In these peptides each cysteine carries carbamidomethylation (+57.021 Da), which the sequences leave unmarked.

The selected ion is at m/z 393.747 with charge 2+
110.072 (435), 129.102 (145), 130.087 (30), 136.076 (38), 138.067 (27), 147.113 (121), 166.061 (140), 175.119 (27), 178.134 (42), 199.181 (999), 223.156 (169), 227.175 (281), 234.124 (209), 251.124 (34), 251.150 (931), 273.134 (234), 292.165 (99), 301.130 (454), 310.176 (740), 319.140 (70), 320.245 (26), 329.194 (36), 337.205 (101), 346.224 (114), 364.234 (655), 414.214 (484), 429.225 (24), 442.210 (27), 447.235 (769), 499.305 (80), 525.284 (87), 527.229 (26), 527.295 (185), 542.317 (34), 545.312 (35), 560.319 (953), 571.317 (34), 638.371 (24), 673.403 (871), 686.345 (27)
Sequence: ILLHYK
Confidence: confident
Modifications: none; Chemical formula: C39H63N9O8; Calculated mass: 785.4800 Da; Precursor neutral mass: 785.479 Da
Labelled peaks:
110.072  immonium H
129.102  y1-H2O+
130.087  y1-NH3+
136.076  immonium Y
147.113  y1+
199.181  a2+
223.156  internal-LH-CO
227.175  b2+
251.150  internal-LH
273.134  internal-HY-CO
292.165  y2-H2O+
301.130  internal-HY
310.176  y2+
337.205  y5++
364.234  internal-LLH
414.214  internal-LHY
429.225  y3-H2O+
447.235  y3+
527.295  internal-LLHY
560.319  y4+
673.403  y5+

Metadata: The sample derives from Homo sapiens. Protease for the digest: trypsin. Fragmentation = HCD.